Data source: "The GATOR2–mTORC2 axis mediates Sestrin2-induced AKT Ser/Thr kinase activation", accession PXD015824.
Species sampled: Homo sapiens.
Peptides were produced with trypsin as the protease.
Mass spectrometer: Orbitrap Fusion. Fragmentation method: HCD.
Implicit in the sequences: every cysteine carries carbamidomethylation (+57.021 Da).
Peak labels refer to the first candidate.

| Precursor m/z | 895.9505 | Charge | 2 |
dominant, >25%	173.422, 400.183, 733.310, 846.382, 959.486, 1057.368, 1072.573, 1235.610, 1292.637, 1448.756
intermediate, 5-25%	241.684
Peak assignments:
ion	m/z
b4+	400.183
y7+	733.310
y8+	846.382
y9+	959.486
y10+	1072.573
y11+	1235.610
y12+	1292.637
y14+	1448.756
Peptide: NDLGVGYLLIGDNDNAK
Reliability: 99%
Modifications: none; Formula: C77H123N21O28; Calculated mass: 1789.8846 Da; Precursor error: +1.0 ppm; Bonds covered: 8 of 16; Organism: Homo sapiens; Neutral mass: 1789.886 Da; Stretches of unproven order: N1-L3, G11-K17